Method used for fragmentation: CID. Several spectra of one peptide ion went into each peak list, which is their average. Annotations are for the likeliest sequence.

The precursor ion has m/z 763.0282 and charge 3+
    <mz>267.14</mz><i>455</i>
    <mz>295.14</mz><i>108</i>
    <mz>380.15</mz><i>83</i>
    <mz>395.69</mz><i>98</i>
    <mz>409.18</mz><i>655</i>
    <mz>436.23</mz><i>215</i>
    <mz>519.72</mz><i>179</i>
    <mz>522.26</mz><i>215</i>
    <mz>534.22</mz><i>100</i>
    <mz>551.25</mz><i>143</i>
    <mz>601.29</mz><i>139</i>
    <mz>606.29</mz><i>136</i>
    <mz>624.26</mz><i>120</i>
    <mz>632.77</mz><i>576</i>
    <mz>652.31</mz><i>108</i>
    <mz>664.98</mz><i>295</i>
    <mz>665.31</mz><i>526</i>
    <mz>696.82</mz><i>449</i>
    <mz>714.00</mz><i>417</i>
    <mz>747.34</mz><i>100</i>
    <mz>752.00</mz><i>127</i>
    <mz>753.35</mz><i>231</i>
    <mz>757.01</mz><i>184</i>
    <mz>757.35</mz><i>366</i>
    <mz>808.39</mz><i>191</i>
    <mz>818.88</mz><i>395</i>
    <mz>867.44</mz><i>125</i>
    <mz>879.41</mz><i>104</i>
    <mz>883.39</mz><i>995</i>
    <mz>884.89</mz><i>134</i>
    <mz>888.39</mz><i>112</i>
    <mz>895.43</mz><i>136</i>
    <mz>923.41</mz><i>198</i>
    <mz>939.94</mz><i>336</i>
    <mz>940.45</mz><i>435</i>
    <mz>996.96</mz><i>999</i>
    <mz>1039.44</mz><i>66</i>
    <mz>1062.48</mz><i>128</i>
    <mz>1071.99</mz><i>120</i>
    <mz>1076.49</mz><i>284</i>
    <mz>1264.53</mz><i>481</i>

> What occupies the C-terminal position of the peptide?
Arginine (R)

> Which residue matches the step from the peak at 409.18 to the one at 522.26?
The spacing comes out at 113.08. That corresponds to leucine or isoleucine (L/I), residue mass 113.08.

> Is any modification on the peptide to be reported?
No, none to report.

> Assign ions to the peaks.
436.23	y3 +NFR
551.25	y4 +D
808.39	y6 +EK
923.41	y7 +D
519.72	y8++ +D
1264.53	y10 +PE
632.77	y10++
696.82	y11++ +K
753.35	y12++ +L
818.88	y13++ +M
883.39	y14++ +E
939.94	y15++ +L
996.96	y16++ +N
664.98	y16+++
714.00	y17+++ +F
295.14	b2 +FF
409.18	b3 +N
522.26	b4 +L
895.43	b7 +EML
534.22	y4-NH3
395.69	y6-H2O++
624.26	y10-NH3++
267.14	a2
867.44	a7
757.01	precursor-H2O+++
757.35	precursor-NH3+++
665.31	y16+++ 13C
940.45	y15++ 13C

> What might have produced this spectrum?
FFNLEMLKPEDDEKDNFR [99%]